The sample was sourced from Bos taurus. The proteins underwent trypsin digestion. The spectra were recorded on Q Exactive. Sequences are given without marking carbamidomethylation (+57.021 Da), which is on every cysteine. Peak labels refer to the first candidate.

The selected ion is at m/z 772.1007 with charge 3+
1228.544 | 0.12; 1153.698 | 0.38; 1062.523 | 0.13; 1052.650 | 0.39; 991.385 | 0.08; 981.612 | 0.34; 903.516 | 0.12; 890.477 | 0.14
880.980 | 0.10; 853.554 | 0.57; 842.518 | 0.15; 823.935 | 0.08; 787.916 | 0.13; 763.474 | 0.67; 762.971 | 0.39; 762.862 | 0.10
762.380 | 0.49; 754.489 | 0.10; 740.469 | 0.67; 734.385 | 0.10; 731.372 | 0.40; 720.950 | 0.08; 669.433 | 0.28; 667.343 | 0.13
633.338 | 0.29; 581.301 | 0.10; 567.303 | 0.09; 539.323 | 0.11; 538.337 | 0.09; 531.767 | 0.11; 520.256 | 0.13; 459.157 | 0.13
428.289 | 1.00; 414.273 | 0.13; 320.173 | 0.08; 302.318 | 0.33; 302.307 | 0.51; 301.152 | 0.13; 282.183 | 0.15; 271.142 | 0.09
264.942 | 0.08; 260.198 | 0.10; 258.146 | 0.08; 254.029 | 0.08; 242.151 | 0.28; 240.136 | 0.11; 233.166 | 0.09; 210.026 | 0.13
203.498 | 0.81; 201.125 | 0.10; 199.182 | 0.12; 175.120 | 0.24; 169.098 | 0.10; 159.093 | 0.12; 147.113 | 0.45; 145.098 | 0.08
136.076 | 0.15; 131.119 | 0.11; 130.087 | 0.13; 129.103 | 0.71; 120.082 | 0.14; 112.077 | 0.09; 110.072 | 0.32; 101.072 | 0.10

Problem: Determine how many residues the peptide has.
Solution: Number of residues: 21.

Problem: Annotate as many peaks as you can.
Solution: 101.072 is imm(Q), 129.103 is y1-H2O, 130.087 is y1-NH3, 136.076 is imm(Y), 147.113 is y1, 169.098 is internal PA, 201.125 is internal VT, 240.136 is internal EK-H2O, 242.151 is internal QI, 258.146 is internal EK, 260.198 is y2, 282.183 is internal PAL, 301.152 is internal KGD, 320.173 is b2, 428.289 is y4, 520.256 is b4, 531.767 is b9(2+), 539.323 is y5-NH3, 581.301 is b10(2+), 633.338 is b5, 667.343 is b12(2+), 669.433 is y6, 731.372 is b13(2+), 734.385 is a6, 740.469 is y7, 762.380 is b6, 787.916 is b14(2+), 853.554 is y8, 890.477 is b7, 981.612 is y9, 1052.650 is y10, 1062.523 is b9, 1153.698 is y11

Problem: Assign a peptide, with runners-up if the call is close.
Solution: YREALEKGDVTAQIALQPALK
Confidence: secure
Other contenders: none close

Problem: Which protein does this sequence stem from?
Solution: Superoxide dismutase [Mn], mitochondrial (SOD2, P41976), residues 69 to 89.

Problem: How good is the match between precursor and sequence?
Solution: With a calculated m/z of 772.0970, the error comes to +4.8 ppm.